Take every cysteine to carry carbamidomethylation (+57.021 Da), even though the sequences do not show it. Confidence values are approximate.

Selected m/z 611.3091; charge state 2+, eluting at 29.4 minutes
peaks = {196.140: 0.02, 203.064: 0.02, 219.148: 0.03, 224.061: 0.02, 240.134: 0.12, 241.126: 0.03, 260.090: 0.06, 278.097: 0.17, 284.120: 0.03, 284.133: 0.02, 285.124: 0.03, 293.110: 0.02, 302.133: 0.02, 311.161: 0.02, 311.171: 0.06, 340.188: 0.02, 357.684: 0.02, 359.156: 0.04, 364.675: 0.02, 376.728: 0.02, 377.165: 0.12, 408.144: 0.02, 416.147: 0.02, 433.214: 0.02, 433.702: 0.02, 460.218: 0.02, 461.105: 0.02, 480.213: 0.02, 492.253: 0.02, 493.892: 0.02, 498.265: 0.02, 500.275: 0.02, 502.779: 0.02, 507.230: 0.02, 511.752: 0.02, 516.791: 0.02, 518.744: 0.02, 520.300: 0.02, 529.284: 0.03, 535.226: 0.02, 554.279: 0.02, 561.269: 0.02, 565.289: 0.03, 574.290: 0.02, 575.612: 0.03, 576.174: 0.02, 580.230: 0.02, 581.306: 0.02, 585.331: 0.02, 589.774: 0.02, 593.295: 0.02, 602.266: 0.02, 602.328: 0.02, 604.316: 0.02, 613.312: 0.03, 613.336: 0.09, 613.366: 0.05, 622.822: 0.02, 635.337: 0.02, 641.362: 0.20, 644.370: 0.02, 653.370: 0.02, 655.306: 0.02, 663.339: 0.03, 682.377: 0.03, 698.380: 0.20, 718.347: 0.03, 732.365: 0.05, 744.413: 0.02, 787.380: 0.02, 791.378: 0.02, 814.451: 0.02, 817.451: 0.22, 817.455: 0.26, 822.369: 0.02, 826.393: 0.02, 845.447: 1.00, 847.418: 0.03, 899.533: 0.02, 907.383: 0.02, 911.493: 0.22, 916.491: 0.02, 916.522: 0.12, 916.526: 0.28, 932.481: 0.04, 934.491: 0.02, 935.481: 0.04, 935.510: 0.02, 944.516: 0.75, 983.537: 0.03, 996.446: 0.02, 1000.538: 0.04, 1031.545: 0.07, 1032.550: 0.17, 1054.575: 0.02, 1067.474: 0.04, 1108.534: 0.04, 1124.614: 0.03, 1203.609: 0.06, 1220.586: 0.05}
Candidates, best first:
#1 LLREEGFVSDG	99%
Modified residues: none
Calculated mass: 1220.6037 Da
Protein: Arginine N-succinyltransferase, beta chain (CCNA_00617, A0A0H3C7E0)
Organism: Caulobacter vibrioides
Neutral mass: 1220.604 Da
Assignments:
| m/z | ion |
|---|---|
| 203.064 | int SD |
| 260.090 | y3-18 |
| 278.097 | y3 |
| 302.133 | int VSD |
| 359.156 | y4-18 |
| 377.165 | y4 |
| 613.366 | a5 |
| 641.362 | b5 |
| 698.380 | b6 |
| 817.455 | a7 |
| 845.447 | b7 |
| 916.522 | a8 |
| 944.516 | b8 |
| 1031.545 | b9 |

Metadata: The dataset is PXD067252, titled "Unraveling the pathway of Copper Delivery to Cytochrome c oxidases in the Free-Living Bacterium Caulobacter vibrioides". The material is from Caulobacter vibrioides NA1000. Sample conditions: strain: NA1000; material: whole cells. The protease used was trypsin. MS instrument: timsTOF Pro.